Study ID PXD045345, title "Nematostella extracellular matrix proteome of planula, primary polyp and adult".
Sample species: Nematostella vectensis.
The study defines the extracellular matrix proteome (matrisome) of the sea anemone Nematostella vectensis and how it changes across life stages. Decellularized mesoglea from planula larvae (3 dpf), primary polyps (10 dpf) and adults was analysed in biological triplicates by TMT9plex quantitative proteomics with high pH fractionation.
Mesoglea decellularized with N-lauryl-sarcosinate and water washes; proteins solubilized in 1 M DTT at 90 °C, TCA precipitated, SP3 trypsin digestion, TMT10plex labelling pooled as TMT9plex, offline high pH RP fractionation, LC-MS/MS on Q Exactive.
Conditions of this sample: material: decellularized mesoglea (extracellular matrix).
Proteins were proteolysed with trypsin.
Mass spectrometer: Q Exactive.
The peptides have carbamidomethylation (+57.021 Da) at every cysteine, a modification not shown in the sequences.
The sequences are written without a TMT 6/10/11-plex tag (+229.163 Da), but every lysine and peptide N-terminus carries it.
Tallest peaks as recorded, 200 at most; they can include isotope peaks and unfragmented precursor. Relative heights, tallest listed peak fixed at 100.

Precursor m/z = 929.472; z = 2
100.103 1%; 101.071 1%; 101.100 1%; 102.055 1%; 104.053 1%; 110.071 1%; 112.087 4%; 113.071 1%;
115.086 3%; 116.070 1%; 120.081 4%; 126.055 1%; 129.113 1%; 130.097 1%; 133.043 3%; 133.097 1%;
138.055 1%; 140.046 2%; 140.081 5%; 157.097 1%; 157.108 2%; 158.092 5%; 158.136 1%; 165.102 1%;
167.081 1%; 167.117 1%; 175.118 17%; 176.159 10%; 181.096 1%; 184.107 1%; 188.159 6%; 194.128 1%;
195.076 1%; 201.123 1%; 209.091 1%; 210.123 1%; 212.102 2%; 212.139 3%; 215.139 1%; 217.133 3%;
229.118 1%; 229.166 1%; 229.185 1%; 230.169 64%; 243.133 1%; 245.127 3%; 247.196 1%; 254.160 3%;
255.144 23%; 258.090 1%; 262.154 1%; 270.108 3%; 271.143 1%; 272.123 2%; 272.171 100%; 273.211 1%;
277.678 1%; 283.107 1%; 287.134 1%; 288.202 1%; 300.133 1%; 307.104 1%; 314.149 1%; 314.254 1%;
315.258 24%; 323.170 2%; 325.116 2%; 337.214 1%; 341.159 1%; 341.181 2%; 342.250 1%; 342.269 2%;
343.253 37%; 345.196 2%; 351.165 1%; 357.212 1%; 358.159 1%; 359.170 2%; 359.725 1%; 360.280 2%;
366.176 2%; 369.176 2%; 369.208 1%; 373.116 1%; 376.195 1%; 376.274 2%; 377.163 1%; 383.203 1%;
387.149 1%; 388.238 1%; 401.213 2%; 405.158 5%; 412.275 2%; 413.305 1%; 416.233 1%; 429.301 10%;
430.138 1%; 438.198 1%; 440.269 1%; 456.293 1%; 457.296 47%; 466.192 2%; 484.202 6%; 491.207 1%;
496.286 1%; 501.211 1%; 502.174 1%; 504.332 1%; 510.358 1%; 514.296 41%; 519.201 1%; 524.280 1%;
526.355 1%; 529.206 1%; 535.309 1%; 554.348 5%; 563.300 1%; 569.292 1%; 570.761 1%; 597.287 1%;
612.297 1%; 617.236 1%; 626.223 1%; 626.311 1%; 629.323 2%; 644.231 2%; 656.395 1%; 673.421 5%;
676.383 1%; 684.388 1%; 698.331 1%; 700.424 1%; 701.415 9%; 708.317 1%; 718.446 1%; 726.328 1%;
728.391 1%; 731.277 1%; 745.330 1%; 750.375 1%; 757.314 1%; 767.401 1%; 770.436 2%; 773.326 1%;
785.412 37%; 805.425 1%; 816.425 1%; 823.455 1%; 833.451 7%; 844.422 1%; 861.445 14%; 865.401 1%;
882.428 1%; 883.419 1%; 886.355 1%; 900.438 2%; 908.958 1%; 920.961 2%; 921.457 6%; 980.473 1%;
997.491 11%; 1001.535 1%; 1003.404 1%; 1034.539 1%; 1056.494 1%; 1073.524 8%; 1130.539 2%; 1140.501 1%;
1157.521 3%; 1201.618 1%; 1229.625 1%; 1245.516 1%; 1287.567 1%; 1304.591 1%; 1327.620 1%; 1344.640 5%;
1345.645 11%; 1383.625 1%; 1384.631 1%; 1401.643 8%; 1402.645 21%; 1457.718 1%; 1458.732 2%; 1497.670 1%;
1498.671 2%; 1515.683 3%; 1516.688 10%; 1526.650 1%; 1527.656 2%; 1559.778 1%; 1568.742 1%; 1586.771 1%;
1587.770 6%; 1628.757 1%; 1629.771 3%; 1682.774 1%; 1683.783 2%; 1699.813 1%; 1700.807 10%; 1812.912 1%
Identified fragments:
- 175.118: y1
- 272.171: y2
- 401.213: y3
- 514.296: y4
- 629.323: y5
- 728.391: y6
- 785.412: y7
- 900.438: y8
- 997.491: y9
- 1157.521: y10
- 1304.591: y11
- 1401.643: y12
- 1515.683: y13
- 343.253: b1
- 457.296: b2
- 554.348: b3
- 701.415: b4
- 861.445: b5
- 1073.524: b7
- 1130.539: b8
- 1229.625: b9
- 1344.640: b10
- 1457.718: b11
- 1586.771: b12
- 157.108: y1-H2O
- 158.092: y1-NH3
- 254.160: y2-H2O
- 255.144: y2-NH3
- 383.203: y3-H2O
- 496.286: y4-H2O
- 612.297: y5-NH3
- 767.401: y7-H2O
- 882.428: y8-H2O
- 883.419: y8-NH3
- 980.473: y9-NH3
- 1140.501: y10-NH3
- 1287.567: y11-NH3
- 1383.625: y12-H2O
- 1497.670: y13-H2O
- 440.269: b2-NH3
- 684.388: b4-NH3
- 844.422: b5-NH3
- 1056.494: b7-NH3
- 1327.620: b10-NH3
- 1568.742: b12-H2O
- 315.258: a1
- 429.301: a2
- 526.355: a3
- 673.421: a4
- 833.451: a5
- 1201.618: a9
- 920.961: precursor-NH3++
- 157.097: internal-GV
- 184.107: internal-NP-CO
- 201.123: internal-DL-CO
- 212.102: internal-NP
- 215.139: internal-LE-CO
- 217.133: internal-PF-CO
- 229.118: internal-DL
- 243.133: internal-LE
- 245.127: internal-PF
- 258.090: internal-CP
- 270.108: internal-PDG
- 272.123: internal-DGV
- 358.159: internal-DLE
- 359.170: internal-NPF
- 369.176: internal-PDGV
- 373.116: internal-CPD
- 387.149: internal-DGVD
- 405.158: internal-PFC
- 430.138: internal-CPDG
- 484.202: internal-PDGVD
- 519.201: internal-NPFC
- 597.287: internal-PDGVDL
- 617.236: internal-PFCPD
- 102.055: imm E
- 112.087: imm R-NH3
- 120.081: imm F
- 129.113: imm R
- 133.043: imm C(cam)
- 230.169: intact tag
Interpretation: LNPFCPDGVDLEPR (almost certain)
Matched intensity: 76%
Cleavages seen: 13 of 13
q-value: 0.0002
Source protein: Uncharacterized protein (NEMVEDRAFT_v1g199871, A7RNV2)
Taxon: Nematostella vectensis
Precursor neutral mass: 1856.929 Da
Stretches of unproven order: none